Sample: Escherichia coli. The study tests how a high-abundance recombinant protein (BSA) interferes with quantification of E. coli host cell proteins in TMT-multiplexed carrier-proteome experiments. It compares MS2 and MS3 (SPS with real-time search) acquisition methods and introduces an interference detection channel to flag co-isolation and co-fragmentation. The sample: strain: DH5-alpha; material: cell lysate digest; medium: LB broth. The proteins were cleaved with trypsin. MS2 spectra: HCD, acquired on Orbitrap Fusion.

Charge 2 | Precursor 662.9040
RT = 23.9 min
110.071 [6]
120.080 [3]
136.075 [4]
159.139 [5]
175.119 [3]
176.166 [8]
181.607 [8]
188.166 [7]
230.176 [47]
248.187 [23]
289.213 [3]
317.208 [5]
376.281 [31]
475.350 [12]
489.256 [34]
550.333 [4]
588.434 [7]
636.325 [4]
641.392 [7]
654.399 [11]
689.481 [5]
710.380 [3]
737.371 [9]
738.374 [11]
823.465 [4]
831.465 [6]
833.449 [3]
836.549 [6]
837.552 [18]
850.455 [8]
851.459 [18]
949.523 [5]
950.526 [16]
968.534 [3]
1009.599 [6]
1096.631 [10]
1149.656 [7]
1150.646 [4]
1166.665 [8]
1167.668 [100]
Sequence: [TMT6plex]-SGDFTLVK[TMT6plex]
Estimated probability: 99%
Lower-ranked matches: none
PTMs: a TMT 6/10/11-plex tag on the N-terminus and a TMT 6/10/11-plex tag on K8 | Formula: C55[13C]8H103N11[15N]2O17 | Share of listed intensity explained: 30% | Bond coverage: 6 of 7
Ions assigned: imm. F at 120.08; a1 at 289.21; b1 at 317.21; y1 at 376.28; y2 at 475.35; b3 at 489.26; y3 at 588.43; b4 at 636.33; prec-NH3^2+ at 654.40; y4 at 689.48; b5 at 737.37; y5 at 836.55; b6 at 850.46; b7 at 949.52